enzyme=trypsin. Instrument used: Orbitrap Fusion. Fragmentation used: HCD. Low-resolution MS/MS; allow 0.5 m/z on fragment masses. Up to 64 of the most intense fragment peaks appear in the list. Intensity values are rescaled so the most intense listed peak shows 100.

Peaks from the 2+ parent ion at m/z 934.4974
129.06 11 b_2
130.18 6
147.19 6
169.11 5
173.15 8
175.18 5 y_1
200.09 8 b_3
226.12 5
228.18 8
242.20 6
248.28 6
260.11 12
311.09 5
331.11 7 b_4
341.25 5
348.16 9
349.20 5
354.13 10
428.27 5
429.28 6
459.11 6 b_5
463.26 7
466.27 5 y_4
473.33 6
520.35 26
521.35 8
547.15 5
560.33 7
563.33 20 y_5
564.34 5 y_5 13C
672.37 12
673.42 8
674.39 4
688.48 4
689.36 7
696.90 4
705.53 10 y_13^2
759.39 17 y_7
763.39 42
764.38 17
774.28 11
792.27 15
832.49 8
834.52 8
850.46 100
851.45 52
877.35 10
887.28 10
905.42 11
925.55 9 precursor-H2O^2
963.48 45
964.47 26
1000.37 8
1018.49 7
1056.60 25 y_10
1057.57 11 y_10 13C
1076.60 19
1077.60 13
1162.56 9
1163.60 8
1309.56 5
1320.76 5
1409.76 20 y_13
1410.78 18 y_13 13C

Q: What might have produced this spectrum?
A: AGAMQPQQPSLPVPPPPR [99%]

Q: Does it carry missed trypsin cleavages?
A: Zero missed sites.

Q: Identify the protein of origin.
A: Granule associated Rac and RHOG effector protein 1 (GARRE1, O15063), residues 684 to 701.